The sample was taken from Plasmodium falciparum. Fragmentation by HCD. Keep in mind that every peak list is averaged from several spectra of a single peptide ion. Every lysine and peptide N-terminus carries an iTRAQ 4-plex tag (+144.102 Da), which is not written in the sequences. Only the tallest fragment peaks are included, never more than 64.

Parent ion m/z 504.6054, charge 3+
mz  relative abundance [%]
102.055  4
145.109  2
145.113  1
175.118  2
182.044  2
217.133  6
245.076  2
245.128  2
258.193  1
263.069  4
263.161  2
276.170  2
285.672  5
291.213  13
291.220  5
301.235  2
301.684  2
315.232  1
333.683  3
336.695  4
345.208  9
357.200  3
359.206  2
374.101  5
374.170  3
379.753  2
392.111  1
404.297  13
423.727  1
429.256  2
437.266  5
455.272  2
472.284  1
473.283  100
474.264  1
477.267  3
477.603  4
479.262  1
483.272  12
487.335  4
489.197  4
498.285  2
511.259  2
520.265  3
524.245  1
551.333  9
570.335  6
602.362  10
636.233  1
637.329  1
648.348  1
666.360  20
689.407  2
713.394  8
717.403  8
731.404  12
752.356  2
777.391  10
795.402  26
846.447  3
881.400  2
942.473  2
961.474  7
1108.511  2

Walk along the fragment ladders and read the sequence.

Precursor: m/z 504.6054; charge: 3+; neutral mass: 1510.794 Da.

y ladder as read from the C-terminus, with water plus a proton (19.018) as the base:
y1 291.213: +272.195 = K(+144.10)
y2 404.297: +113.084 = L/I
y3 551.333: +147.036 = M(+15.99)
y4 666.360: +115.027 = D
y5 795.402: +129.042 = E
y6 942.473: +147.071 = F
Delta mass, final y ion to intact peptide (MH+): 569.33 = an open gap

Stepping through the b ions from the N-terminus, beginning from a proton (1.007):
b1 258.193: +257.186 = L/I with the terminal +144.10
b3 473.283: +215.090 = a gap, perhaps N + T, or Q + S
b4 570.335: +97.052 = P
b5 717.403: +147.068 = F
b6 846.447: +129.044 = E
b7 961.474: +115.027 = D
b8 1108.511: +147.037 = M(+15.99)
MH+ less water exceeds the last b ion by 385.28, corresponding to a gap, perhaps K(+144.10) + L/I

Together the steps give L[gap 215.090]PFEDM(+15.99)LK, with each open stretch written as its mass. Mass does not tell L from I, so L stands for either.

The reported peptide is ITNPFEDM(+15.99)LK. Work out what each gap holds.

215.090 = TN (calculated 215.091)
Peptide mass: 1510.795 Da (calculated).

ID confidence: very strong
Annotation:
immonium E 102.055
tag ion 145.109
int. PF-CO 217.133
int. ED 245.076
int. PF 245.128
b1 258.193
int. DM(+15.99) 263.069
y3^2 276.170
y1 291.213
y4-CH4SO^2 301.684
y4^2 333.683
int. EDM(+15.99)-H2O 374.101
int. PFE 374.170
int. EDM(+15.99) 392.111
y2 404.297
b3-H2O 455.272
b3 473.283
precursor-CH4SO^3 483.272
y3-CH4SO 487.335
int. PFED 489.197
y7-H2O^2 511.259
y7^2 520.265
y3 551.333
b4 570.335
y4-CH4SO 602.362
int. PFEDM(+15.99) 636.233
y4-H2O 648.348
y4 666.360
a5 689.407
b5 717.403
y5-CH4SO 731.404
y5-H2O 777.391
y5 795.402
b6 846.447
y6 942.473
b7 961.474
b8 1108.511